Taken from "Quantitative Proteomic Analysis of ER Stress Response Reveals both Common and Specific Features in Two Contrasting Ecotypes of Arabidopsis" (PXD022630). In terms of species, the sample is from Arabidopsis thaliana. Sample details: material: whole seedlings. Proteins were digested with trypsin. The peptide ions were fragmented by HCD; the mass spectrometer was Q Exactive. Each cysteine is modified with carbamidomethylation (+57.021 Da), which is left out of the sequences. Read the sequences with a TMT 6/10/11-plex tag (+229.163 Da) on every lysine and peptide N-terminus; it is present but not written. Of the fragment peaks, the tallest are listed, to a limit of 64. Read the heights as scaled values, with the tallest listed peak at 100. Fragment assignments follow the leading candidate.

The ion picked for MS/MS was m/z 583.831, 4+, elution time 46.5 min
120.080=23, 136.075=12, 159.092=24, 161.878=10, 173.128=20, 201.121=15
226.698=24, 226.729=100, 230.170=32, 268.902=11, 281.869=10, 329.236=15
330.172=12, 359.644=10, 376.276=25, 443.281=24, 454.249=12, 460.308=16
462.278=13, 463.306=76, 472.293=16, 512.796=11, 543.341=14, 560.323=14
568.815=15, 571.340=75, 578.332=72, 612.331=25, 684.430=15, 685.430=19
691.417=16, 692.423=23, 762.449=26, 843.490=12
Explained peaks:
* 463.306 = y2
* 571.340 = b3
* 578.332 = y3
* 230.170 = cleaved tag
* 762.449 = y5
* 376.276 = y1
* 443.281 = b2
* 173.128 = int(TV-CO)
* 691.417 = y4
* 684.430 = b4
* 329.236 = b1
* 201.121 = int(TV)
* 560.323 = y3-H2O
* 543.341 = a3
Leading candidate: VNQIGTVTESIQAALDSK (near certain)
Chemical formula: C95[13C]8H176N24[15N]2O34; Theoretical neutral mass: 2331.3051 Da; Matched intensity: 52%; Bonds covered: 9 of 17; Measured neutral mass: 2331.295 Da; Order taken from the database: G5-A13